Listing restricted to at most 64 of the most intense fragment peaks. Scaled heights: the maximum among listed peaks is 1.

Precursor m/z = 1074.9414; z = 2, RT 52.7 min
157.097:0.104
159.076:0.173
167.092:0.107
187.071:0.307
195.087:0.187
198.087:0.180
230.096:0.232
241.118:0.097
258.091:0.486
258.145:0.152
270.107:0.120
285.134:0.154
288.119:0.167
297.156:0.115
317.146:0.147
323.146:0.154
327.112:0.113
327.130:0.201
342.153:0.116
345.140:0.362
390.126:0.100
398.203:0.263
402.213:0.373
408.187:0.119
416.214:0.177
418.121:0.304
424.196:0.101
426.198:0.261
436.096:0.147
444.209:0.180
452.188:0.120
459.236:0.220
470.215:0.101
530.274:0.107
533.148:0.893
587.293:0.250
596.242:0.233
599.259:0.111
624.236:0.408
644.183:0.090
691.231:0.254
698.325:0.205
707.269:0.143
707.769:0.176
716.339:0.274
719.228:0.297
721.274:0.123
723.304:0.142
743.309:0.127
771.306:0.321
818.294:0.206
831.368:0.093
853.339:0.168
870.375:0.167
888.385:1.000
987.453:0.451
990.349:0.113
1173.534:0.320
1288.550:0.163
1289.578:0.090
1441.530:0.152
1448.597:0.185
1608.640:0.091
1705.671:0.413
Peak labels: 157.097: b2, 258.145: b3, 270.107: TGE-H2O internal, 288.119: TGE internal, 297.156: b4-H2O, 323.146: GAGH internal, 345.140: GTGE internal, 402.213: y3, 416.214: a5, 418.121: PC[Carbamidomethyl]C[Carbamidomethyl] internal, 426.198: b5-H2O, 436.096: C[Carbamidomethyl]C[Carbamidomethyl]D internal, 444.209: b5, 459.236: y4, 530.274: y5, 533.148: PC[Carbamidomethyl]C[Carbamidomethyl]D internal, 587.293: y6, 698.325: y7-H2O, 716.339: y7, 719.228: PC[Carbamidomethyl]C[Carbamidomethyl]DW internal, 818.294: PC[Carbamidomethyl]C[Carbamidomethyl]DWV internal, 831.368: y8, 853.339: y15^2, 870.375: y9-H2O, 888.385: y9, 987.453: y10, 1173.534: y11, 1288.550: y12, 1448.597: y13, 1705.671: y15
Possible peptides:
  VGTGEPC[Carbamidomethyl]C[Carbamidomethyl]DWVGDEGAGHFV, probability 0.99
Modifications: carbamidomethylation on C7 and carbamidomethylation on C8; Formula: C91H129N25O32S2; Explained intensity: 58%; Cleavages seen: 14 of 19; Protein: 6-phosphogluconate dehydrogenase, decarboxylating (PGD, P52209); Measured neutral mass: 2147.868 Da; Stretches of unproven order: V1-G2, G4-E5, P6-C7, H18-V20

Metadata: The sample analysed here came from Homo sapiens. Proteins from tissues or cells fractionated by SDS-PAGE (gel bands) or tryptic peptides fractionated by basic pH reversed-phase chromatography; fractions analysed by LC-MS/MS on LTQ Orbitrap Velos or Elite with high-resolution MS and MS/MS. Experimental condition: clinical group: histologically normal; time: adult; material: monocytes; extract: basic reversed-phase peptide fractionation; method: basic reversed-phase fractionation, LTQ Orbitrap Elite; fraction: 23. Fragmentation was carried out by HCD.